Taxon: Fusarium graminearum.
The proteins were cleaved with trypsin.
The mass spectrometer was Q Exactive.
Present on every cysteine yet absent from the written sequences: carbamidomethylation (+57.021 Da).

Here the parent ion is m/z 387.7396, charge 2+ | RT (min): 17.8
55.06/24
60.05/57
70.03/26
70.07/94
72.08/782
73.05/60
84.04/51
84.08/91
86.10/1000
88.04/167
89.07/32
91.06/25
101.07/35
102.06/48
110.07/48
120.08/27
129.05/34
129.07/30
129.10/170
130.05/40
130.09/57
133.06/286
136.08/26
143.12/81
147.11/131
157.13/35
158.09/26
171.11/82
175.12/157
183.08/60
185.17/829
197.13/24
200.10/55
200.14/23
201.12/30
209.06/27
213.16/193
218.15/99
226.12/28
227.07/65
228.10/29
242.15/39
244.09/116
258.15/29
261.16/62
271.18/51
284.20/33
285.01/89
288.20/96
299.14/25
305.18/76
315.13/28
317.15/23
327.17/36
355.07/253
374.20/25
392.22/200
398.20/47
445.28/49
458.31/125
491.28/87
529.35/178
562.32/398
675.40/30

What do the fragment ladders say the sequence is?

Precursor (2+) at m/z 387.7396: neutral mass 773.465 Da.

y series, reading in from the C-terminus, initial value water plus a proton (19.018):
y1 147.11: +128.09 = K
y2 218.15: +71.04 = A
y3 305.18: +87.03 = S
y4 392.22: +87.04 = S
y5 491.28: +99.06 = V
y6 562.32: +71.04 = A
y7 675.40: +113.08 = L/I
Gap between the last y ion and the whole peptide (MH+): 99.07 = V

The b series goes from the N-terminus, and its starting value is a proton (1.007):
b2 213.16: +212.15 = a gap consistent with L/I + V
b3 284.20: +71.04 = A

The matching peptide is VIAVSSAK; 773.465 Da is its calculated mass. The ladders do not distinguish L from I.

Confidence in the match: 99%
Peaks accounted for: y1 (147.11) | y2 (218.15) | y3 (305.18) | y4 (392.22) | y5 (491.28) | y6 (562.32) | y7 (675.40) | b2 (213.16) | b3 (284.20) | y1-H2O (129.10) | y1-NH3 (130.09) | y2-H2O (200.14) | y2-NH3 (201.12) | y4-H2O (374.20) | a2 (185.17) | int(AV-CO) (143.12) | int(AV) (171.11) | int(AVS) (258.15) | Imm-S (60.05) | Imm-V (72.08) | Imm-K-NH3 (84.08) | Imm-L/I (86.10)